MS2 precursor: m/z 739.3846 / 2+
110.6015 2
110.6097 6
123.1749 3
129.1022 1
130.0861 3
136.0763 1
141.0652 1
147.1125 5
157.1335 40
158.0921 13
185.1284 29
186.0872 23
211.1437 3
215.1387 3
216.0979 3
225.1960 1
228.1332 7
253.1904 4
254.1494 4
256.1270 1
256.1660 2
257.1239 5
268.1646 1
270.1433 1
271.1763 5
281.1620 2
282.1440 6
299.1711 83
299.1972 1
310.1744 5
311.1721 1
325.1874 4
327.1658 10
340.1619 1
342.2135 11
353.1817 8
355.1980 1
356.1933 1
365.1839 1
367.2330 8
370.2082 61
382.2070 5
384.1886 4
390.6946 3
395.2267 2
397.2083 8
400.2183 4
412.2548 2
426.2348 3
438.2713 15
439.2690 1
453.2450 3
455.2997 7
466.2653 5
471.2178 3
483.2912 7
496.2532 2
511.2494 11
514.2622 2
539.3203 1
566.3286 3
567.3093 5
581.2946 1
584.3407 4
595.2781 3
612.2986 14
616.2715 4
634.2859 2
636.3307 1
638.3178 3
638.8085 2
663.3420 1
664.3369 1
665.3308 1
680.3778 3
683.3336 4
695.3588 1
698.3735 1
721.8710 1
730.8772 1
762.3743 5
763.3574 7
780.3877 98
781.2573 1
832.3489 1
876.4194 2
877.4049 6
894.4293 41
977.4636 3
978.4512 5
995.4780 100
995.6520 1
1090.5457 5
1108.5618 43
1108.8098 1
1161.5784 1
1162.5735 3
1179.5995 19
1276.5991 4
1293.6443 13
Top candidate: ALNALTNPATNSYK
How sure: secure
PTMs: none
Monoisotopic mass: 1476.7573 Da
Error: -1.8 ppm
Share of listed intensity explained: 87%
Organism: Paracoccus denitrificans
Neutral mass: 1476.755 Da
Order taken from the database: A1-L2
Labelled peaks:
995.48	y9
780.39	y7
299.17	b3
370.21	b4
1108.56	y10
894.43	y8
157.13	a2
185.13	b2
186.09	int. NA
1179.60	y11
612.30	y5
1293.64	y12
158.09	int. NA-CO
342.21	a4
511.25	y4
397.21	y3
353.18	b4-NH3
483.29	b5
455.30	a5
763.36	y7-NH3
228.13	int. LN
877.40	y8-NH3
282.14	b3-NH3
147.11	y1
466.27	b5-NH3
271.18	a3
762.37	y7-H2O
1090.55	y10-H2O
310.17	y2
567.31	b6-NH3
978.45	y9-NH3
384.19	int. TNPA
400.22	int. NALT
683.33	y6
584.34	b6
566.33	b6-H2O
215.14	int. LT
977.46	y9-H2O
471.22	int. PATNS
638.32	y12-H2O++
216.10	int. TN
1162.57	y11-NH3
390.69	y7++
680.38	b7-H2O
130.09	y1-NH3
426.23	int. LTNP
638.81	y12-NH3++
281.16	b3-H2O
634.29	int. PATNSY
412.25	int. LNAL
876.42	y8-H2O
129.10	y1-H2O
270.14	int. PAT
665.33	y6-H2O
730.88	precursor-NH3++
1161.58	y11-H2O
695.36	y13-NH3++
136.08	imm Y
581.29	y11-H2O++

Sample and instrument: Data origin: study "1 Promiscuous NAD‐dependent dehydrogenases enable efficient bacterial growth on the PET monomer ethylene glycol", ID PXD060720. The sample was taken from Paracoccus denitrificans SD1. Conditions of this sample: material: cells. For digestion, trypsin was used. Instrument: Orbitrap Exploris 480; fragmentation: HCD.